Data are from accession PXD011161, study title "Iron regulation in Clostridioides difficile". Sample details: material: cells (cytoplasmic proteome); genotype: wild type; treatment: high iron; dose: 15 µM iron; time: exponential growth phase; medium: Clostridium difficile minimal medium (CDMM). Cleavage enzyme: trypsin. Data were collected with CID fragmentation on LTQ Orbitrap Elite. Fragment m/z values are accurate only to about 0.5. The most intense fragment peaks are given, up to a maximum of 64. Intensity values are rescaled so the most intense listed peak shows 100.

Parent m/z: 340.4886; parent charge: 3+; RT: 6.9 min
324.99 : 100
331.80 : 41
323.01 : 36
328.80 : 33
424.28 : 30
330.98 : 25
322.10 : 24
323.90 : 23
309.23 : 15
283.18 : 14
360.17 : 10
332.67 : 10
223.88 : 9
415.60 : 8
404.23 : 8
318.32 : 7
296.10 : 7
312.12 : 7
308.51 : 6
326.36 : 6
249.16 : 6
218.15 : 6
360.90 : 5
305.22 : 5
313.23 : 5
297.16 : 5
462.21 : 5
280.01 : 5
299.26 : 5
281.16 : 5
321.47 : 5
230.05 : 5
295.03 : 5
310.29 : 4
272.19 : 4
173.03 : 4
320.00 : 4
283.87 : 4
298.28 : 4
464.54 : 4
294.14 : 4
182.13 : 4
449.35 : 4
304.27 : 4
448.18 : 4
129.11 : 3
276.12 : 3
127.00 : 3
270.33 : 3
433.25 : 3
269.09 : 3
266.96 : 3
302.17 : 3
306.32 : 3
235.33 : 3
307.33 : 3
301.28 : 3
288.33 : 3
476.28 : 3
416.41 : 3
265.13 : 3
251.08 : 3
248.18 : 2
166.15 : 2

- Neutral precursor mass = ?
  Multiplying (m/z − 1.00728) by 3 gives a neutral mass of 1018.444 Da.

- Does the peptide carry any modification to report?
  No modifications to list.

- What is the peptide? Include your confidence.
  1. GDQGTDDRR - secure

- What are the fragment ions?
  {"y2": 330.98, "y3++": 223.88, "y5++": 331.80, "y6++": 360.17, "y7++": 424.28, "b2": 173.03, "b3-H2O or y7+++": 283.18}

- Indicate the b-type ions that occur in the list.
  b2.